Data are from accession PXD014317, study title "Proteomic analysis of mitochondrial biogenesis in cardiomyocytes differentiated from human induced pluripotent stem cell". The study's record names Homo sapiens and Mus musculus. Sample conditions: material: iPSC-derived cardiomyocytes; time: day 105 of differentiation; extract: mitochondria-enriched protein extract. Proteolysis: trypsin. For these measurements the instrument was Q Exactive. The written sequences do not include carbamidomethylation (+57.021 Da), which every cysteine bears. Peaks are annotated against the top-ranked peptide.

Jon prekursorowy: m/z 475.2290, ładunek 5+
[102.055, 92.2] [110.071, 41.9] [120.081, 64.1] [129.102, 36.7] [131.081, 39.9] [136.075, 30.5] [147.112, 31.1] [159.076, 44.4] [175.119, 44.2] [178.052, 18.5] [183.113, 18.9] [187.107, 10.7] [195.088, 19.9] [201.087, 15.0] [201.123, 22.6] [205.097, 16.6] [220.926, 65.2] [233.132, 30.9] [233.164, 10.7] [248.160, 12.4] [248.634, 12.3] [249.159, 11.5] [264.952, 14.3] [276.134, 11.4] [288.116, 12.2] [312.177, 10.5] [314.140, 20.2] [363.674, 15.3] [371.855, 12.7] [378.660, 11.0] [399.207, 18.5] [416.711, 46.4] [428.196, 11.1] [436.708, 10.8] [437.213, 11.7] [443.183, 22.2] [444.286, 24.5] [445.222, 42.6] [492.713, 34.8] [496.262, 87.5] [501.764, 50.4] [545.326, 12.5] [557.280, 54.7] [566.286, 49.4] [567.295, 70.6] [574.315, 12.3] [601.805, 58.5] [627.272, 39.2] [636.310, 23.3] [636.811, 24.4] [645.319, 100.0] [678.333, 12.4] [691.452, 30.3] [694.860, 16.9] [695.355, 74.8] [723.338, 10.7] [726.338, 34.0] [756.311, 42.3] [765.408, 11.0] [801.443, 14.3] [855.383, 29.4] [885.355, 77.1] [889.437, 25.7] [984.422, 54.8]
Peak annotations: 102.055 [imm E], 110.071 [imm H], 131.081 [internal SA-28], 159.076 [internal SA], 175.119 [y(1)], 187.107 [internal VS], 195.088 [internal GH], 201.087 [internal AE], 248.634 [y(4)^2+], 288.116 [internal SAE], 312.177 [y(2)], 363.674 [b(6)^2+], 399.207 [y(3)], 416.711 [y(7)^2+], 428.196 [b(7)^2+], 436.708 [y(8)-17^2+], 437.213 [internal ELGH], 445.222 [y(8)^2+], 492.713 [b(8)^2+], 496.262 [y(4)], 501.764 [y(9)^2+], 557.280 [y(10)-18^2+], 566.286 [y(10)^2+], 567.295 [y(5)], 601.805 [y(11)^2+], 627.272 [internal PREED], 636.310 [y(12)-18^2+], 636.811 [y(12)-17^2+], 645.319 [y(12)^2+], 678.333 [y(6)-17], 694.860 [y(13)^2+], 695.355 [y(6)], 726.338 [b(6)], 756.311 [internal PREEDE], 855.383 [b(7)], 889.437 [y(8)], 984.422 [b(8)]
Hits:
#1 VPREEDEEVSAELGHQAPSHR [secure, 99%]
Formula: C98H154N32O37
Calculated mass: 2371.1153 Da
Bonds covered: 15 of 20
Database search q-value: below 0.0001
Measured neutral mass: 2371.109 Da
Order taken from the database: V1-D6